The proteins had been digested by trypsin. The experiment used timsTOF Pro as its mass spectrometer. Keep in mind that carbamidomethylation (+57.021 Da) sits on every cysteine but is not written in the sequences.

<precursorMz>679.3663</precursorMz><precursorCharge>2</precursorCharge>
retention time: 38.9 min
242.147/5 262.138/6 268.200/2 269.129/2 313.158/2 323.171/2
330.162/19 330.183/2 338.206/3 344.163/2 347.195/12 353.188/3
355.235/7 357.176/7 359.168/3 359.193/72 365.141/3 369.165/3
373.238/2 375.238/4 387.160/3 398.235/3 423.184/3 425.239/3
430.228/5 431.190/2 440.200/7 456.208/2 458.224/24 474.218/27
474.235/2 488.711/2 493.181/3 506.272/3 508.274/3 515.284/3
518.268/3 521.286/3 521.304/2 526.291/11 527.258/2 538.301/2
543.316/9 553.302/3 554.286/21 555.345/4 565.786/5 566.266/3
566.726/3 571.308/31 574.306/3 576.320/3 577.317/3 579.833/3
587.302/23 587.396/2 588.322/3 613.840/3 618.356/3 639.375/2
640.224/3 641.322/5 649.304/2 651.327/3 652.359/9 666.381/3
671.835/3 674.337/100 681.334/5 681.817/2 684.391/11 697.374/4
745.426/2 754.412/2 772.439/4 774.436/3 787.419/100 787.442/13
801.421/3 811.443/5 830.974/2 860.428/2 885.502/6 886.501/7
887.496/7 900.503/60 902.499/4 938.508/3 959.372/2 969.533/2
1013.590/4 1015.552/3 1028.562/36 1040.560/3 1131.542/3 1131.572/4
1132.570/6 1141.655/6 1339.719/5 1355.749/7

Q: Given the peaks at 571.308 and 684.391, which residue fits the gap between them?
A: The step is 113.083; leucine or isoleucine (L/I) has residue mass 113.084 and matches it.

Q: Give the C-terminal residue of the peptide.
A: Residue: lysine (K).

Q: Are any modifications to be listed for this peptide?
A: No, there is none to report.

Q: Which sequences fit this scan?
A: TDLQLISIDPDK
Estimated probability: 99%

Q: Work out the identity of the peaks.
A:
262.14 y2
359.19 y3
474.22 y4
587.30 y5
674.34 y6
787.42 y7
900.50 y8
1028.56 y9
1141.66 y10
330.16 b3
458.22 b4
571.31 b5
684.39 b6
456.21 y4-H2O
506.27 y9-NH3^2
553.30 b5-H2O
554.29 b5-NH3
666.38 b6-H2O
430.23 a4
543.32 a5
355.24 internal LQL
357.18 internal DLQ

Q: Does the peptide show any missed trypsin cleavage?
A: Count: 0.